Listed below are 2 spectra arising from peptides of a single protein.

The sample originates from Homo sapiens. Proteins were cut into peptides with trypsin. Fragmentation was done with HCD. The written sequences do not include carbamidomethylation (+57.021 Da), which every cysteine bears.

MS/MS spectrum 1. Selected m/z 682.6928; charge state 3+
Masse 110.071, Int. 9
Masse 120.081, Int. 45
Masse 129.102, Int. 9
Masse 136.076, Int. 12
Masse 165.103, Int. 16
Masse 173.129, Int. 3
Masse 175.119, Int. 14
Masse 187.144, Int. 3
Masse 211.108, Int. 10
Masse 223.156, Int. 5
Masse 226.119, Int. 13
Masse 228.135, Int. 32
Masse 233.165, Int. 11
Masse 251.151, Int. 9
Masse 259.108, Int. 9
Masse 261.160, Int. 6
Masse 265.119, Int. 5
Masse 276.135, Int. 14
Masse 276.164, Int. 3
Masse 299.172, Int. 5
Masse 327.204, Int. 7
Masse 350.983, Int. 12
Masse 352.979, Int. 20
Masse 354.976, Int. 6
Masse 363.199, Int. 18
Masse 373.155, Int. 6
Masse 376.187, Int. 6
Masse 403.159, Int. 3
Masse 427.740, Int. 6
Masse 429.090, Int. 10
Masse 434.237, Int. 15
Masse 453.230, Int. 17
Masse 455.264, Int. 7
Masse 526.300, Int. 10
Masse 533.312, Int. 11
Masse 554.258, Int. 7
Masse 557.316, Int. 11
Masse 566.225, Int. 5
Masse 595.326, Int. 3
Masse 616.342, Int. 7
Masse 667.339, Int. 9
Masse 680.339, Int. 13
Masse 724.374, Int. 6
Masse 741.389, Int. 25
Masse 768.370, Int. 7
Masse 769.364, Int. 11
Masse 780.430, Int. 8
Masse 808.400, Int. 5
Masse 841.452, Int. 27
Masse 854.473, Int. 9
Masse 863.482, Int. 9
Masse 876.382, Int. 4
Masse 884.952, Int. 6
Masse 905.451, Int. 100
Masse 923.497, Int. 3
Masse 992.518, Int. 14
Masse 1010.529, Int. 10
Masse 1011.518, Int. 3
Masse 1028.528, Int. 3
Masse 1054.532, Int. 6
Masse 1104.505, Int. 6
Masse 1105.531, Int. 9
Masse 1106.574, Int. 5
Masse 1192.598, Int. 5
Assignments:
  175.119 y1 +R
  276.164 y2 +T
  363.199 y3 +S
  434.237 y4 +A
  680.339 y6 +M[+15.9949]V
  808.400 y7 +Q
  905.451 y8 +P
  453.230 y8²⁺
  1192.598 y11 +SSL
  228.135 b2 +VQ
  327.204 b3 +V
  455.264 b4 +Q
  526.300 b5 +A
  741.389 b7 +SQ
  854.473 b8 +L
  616.342 y6-CH4SO
  841.452 y8-CH4SO
  211.108 b2-NH3
  595.326 b6-H2O
  923.497 b9-H2O
  1010.529 b10-H2O
  1011.518 b10-NH3
  226.119 internal PQ
  299.172 internal VQA
  373.155 internal PQM[+15.9949]
Top candidate: VQVQASQLSSLPQM[+15.9949]VASTR (secure)

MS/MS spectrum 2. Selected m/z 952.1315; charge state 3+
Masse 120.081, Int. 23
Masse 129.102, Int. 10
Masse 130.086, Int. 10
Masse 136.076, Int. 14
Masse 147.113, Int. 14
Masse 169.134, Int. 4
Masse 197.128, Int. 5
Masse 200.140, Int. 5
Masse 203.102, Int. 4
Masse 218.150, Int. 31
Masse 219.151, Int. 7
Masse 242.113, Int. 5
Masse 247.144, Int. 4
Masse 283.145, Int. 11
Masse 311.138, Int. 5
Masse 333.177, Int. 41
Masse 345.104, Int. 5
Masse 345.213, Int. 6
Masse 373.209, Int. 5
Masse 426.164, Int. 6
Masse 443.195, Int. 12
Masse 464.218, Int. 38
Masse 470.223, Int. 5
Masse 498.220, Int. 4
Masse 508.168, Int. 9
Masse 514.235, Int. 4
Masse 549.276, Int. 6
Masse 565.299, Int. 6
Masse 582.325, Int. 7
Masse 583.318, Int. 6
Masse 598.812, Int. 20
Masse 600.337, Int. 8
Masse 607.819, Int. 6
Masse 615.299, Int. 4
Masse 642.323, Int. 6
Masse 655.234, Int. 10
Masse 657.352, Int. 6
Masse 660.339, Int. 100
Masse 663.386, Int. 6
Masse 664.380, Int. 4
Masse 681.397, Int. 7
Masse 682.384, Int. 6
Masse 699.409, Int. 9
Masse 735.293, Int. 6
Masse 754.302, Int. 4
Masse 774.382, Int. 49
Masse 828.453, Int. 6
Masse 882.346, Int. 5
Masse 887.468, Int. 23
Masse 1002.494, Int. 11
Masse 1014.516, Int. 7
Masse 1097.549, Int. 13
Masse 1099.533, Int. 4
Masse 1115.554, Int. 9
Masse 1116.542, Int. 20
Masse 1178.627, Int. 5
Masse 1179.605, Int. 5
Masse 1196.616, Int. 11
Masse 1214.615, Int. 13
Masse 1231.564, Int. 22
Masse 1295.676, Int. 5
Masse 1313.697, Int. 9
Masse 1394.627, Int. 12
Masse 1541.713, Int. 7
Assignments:
  147.113 y1 +K
  218.150 y2 +A
  333.177 y3 +D
  464.218 y4 +M
  660.339 y6 +PV
  774.382 y7 +N
  887.468 y8 +L
  1002.494 y9 +D
  1116.542 y10 +N
  1231.564 y11 +D
  1394.627 y12 +Y
  203.102 b2 +TT
  373.209 b4 +GI
  600.337 b6 +NL
  699.409 b7 +V
  828.453 b8 +E
  1014.516 b10 +AD
  1115.554 b11 +T
  1313.697 b13 +VV
  129.102 y1-H2O
  130.086 y1-NH3
  200.140 y2-H2O
  642.323 y6-H2O
  242.113 b3-H2O
  470.223 b5-NH3
  582.325 b6-H2O
  681.397 b7-H2O
  682.384 b7-NH3
  1097.549 b11-H2O
  1196.616 b12-H2O
  1295.676 b13-H2O
  345.213 a4
  169.134 internal PV-CO
  197.128 internal PV
  219.151 internal VF-CO
  247.144 internal VF
  283.145 internal FY-CO
  311.138 internal FY
  345.104 internal DND
  426.164 internal FYD
  443.195 internal PVMD
  508.168 internal YDND
  514.235 internal PVMDA
  120.081 imm F
  136.076 imm Y
Top candidate: TTGINLVEADTVVFYDNDLNPVMDAK (secure)

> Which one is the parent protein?
E1A-binding protein p400 (EP400, Q96L91).